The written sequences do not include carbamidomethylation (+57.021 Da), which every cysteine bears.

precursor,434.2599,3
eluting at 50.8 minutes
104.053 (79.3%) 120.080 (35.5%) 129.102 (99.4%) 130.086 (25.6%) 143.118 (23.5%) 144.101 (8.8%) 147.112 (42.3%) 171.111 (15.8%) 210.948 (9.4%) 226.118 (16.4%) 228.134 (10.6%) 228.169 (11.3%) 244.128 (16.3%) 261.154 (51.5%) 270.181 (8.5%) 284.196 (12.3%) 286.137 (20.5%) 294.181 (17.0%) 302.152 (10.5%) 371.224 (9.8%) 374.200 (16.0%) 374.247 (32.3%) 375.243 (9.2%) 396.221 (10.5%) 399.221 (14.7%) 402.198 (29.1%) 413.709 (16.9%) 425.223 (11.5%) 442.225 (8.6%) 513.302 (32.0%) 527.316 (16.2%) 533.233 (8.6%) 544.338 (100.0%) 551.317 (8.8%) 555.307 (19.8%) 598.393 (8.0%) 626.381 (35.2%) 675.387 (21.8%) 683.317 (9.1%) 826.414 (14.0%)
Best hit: VKLGDIMGLLNK (99%)
Error: -0.4 ppm
Intensity explained: 72%
Cleavages seen: 7 of 11
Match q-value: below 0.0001
Neutral mass: 1299.758 Da
Labelled peaks: y1 at 147.112; y2 at 261.154; y3 at 374.247; y5 at 544.338; y6 at 675.387; b2 at 228.169; b5 at 513.302; b6 at 626.381; y1-H2O at 129.102; y1-NH3 at 130.086; y2-NH3 at 244.128; y5-NH3 at 527.316; b8-NH3 2+ at 399.221; a6 at 598.393; int LG-CO at 143.118; int LG at 171.111; int LN at 228.134; int GLL at 284.196; int LGD at 286.137; int IMG at 302.152; imm M at 104.053

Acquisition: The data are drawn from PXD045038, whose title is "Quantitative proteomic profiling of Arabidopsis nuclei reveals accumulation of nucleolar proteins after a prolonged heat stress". The sample was prepared from Arabidopsis thaliana. The sample: strain: Col-0; material: seedling nuclei; time: 15-day-old seedlings; medium: MS medium with 1% sucrose; extract: nuclear protein extract. The proteins underwent trypsin digestion. The instrument in this experiment was Q Exactive Plus.